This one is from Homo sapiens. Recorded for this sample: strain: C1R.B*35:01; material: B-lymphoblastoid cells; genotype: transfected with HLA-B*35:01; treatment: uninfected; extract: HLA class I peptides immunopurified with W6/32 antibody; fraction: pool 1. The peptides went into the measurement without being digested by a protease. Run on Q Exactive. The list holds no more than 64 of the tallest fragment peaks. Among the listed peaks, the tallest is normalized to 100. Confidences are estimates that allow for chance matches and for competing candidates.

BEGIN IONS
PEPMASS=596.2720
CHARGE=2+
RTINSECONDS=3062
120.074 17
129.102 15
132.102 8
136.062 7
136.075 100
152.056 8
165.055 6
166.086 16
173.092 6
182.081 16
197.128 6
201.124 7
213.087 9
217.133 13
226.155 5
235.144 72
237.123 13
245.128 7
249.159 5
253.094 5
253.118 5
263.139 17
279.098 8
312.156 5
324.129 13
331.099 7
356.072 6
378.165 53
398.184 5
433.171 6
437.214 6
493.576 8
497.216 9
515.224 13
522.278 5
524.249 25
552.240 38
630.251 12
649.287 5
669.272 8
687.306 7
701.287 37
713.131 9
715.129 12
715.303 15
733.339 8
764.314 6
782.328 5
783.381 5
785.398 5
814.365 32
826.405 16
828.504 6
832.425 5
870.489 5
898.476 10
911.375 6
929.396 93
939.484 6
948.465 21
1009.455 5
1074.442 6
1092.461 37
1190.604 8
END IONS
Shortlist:
1. VYDIADHPDF, probability 99%
Modifications: none | Formula: C55H74N12O18 | Calculated mass: 1190.5244 Da | Error: +4.2 ppm | Share of listed intensity explained: 57% | Source protein: (E3-independent) E2 ubiquitin-conjugating enzyme (UBE2O, Q9C0C9) | Residues: 642-651 | Precursor neutral mass: 1190.529 Da | Order taken from the database: P8-D9
Matched peaks:
m/z 136.08: imm Y
m/z 166.09: y1
m/z 213.09: internal-PD
m/z 235.14: a2
m/z 245.13: b2-18
m/z 253.09: internal-DH
m/z 263.14: b2
m/z 279.10: internal-YD
m/z 324.13: internal-ADH
m/z 378.17: b3
m/z 437.21: internal-IADH
m/z 497.22: y4-18
m/z 515.22: y4
m/z 630.25: y5
m/z 701.29: y6
m/z 814.37: b7
m/z 929.40: y8
m/z 1074.44: y9-18
m/z 1092.46: y9